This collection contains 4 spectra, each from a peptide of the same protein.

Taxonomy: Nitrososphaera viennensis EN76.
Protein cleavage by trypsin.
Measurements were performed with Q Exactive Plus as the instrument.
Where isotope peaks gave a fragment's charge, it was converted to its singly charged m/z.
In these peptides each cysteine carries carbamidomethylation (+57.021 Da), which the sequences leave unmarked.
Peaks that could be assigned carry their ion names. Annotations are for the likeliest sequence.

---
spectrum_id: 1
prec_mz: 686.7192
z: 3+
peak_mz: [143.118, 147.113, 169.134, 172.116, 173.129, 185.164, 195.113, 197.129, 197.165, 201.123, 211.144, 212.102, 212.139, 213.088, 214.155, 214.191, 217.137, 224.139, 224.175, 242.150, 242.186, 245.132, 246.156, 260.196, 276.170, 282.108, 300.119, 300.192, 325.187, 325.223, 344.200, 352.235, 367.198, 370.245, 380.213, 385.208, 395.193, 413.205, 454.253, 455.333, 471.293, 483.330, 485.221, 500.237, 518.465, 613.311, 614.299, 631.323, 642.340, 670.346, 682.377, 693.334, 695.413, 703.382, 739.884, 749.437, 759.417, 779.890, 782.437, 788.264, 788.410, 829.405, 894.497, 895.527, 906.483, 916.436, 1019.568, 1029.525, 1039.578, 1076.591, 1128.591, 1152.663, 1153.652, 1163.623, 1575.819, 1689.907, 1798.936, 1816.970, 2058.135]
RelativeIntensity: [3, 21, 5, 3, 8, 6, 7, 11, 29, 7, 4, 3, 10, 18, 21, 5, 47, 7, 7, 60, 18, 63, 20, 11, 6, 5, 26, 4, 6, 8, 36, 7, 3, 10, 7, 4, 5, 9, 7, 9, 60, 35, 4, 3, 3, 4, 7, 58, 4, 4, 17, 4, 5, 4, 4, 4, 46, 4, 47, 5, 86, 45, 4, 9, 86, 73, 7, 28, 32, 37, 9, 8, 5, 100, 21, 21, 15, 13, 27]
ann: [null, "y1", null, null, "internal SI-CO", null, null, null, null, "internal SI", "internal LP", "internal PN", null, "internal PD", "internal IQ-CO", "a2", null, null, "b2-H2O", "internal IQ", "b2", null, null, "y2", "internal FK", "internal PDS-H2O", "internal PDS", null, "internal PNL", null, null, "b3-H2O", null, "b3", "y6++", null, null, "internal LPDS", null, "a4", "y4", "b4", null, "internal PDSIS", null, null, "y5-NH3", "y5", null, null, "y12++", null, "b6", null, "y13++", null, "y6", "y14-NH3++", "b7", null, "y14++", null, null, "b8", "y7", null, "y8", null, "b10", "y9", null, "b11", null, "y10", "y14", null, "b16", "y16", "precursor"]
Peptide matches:
1) KIQLPDSISGIFKCPNLK (99%)

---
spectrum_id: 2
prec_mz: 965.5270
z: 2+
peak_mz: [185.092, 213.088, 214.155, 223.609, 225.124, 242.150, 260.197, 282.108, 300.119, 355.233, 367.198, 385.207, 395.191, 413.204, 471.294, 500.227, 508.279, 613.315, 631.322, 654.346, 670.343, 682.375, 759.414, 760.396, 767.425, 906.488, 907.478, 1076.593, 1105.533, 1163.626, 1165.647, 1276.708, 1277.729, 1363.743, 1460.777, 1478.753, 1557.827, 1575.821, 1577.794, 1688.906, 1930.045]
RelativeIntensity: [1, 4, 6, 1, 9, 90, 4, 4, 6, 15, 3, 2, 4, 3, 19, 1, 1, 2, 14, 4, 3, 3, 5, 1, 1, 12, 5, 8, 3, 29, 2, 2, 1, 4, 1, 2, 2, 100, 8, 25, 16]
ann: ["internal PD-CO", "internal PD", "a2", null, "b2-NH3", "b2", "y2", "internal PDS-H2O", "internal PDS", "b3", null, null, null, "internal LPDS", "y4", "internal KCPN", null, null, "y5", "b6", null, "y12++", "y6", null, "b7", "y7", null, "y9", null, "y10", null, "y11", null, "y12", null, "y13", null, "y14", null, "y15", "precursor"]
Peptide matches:
1) IQLPDSISGIFKCPNLK (99%)

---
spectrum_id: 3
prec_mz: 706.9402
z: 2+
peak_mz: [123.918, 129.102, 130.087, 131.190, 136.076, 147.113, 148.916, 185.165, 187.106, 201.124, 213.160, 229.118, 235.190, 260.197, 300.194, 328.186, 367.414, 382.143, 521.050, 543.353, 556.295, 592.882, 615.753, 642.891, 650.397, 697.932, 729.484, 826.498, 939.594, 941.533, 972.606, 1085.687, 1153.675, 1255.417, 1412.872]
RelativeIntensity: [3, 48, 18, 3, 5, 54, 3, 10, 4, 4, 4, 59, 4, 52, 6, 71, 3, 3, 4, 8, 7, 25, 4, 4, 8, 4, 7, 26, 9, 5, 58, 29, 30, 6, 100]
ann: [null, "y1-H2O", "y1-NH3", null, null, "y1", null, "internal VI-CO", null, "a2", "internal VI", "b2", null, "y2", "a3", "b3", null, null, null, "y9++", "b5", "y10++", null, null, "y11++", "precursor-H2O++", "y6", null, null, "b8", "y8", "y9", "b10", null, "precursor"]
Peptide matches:
1) IDVIDKEKLVLK (99%)

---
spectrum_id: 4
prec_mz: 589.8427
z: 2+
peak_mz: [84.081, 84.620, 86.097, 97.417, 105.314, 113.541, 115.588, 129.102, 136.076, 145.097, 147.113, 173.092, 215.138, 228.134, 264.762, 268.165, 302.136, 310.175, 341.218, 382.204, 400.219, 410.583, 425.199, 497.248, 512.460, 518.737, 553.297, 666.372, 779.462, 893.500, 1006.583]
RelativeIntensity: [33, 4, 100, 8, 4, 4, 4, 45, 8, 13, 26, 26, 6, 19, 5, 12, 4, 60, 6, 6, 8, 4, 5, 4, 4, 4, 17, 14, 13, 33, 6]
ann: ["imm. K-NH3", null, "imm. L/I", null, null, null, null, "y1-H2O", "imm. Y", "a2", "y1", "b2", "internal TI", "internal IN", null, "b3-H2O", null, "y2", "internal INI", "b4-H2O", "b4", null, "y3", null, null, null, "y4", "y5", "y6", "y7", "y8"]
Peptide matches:
1) ATINIIKDYK (99%)

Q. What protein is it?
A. Aspartate carbamoyltransferase regulatory chain (pyrI, A0A060HMZ9).

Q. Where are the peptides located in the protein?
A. ATINIIKDYK (82-91), KIQLPDSISGIFKCPNLK (97-114), IQLPDSISGIFKCPNLK (98-114), IDVIDKEKLVLK (127-138).

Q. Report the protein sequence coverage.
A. The peptides include 40 of the 153 residues of the protein (26%).